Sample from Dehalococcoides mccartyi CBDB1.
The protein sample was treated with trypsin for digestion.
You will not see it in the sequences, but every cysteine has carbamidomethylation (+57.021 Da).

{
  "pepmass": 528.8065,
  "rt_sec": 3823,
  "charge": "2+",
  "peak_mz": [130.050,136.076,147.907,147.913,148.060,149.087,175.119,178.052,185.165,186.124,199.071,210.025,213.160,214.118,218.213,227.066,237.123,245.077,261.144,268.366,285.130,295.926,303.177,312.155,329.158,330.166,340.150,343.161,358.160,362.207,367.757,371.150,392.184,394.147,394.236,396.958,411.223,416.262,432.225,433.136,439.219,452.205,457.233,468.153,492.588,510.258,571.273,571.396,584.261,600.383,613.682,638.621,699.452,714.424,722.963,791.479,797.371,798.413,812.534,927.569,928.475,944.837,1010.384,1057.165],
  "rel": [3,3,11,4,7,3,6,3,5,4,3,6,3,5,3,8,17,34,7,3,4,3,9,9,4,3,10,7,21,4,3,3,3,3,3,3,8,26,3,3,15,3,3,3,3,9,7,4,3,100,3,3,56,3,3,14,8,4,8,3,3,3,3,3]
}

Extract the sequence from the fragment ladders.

Taking the precursor at m/z 528.8065 with its charge of 2+, we get a neutral mass of 1055.598 Da.

Stepping through the y ions from the C-terminus, beginning from water plus a proton (19.018):
y1 175.119: +156.101 = R
y2 303.177: +128.058 = Q
y3 416.262: +113.085 = L/I
y5 600.383: +184.121 = a gap that may be A + L/I (this step gives no order)
y6 699.452: +99.069 = V
y7 812.534: +113.082 = L/I
y8 927.569: +115.035 = D
Between the last y ion and the whole peptide (MH+): 129.04 = E

Reading the b ions from the N-terminus, with a proton (1.007) as the start:
b2 245.077: +244.070 = a gap that may be D + E, or M(+15.99) + P (this step gives no order)
b3 358.160: +113.083 = L/I
b4 457.233: +99.073 = V

These singly charged ions give only part of the sequence: EDLV[184.121]LQR. L = Leu or Ile.

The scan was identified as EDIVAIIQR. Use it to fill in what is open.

The gap of 184.121 is AI, calculated 184.121.
The whole peptide comes to 1055.598 Da, against 1055.598 measured.

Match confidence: 0.99
Marked peaks:
| m/z | ion |
|---|---|
| 175.12 | y1+ |
| 303.18 | y2+ |
| 416.26 | y3+ |
| 600.38 | y5+ |
| 699.45 | y6+ |
| 812.53 | y7+ |
| 927.57 | y8+ |
| 245.08 | b2+ |
| 358.16 | b3+ |
| 457.23 | b4+ |
| 227.07 | b2-H2O+ |
| 340.15 | b3-H2O+ |
| 439.22 | b4-H2O+ |
| 510.26 | b5-H2O+ |
| 330.17 | a3+ |
| 185.17 | IV-CO internal |
| 213.16 | IV internal |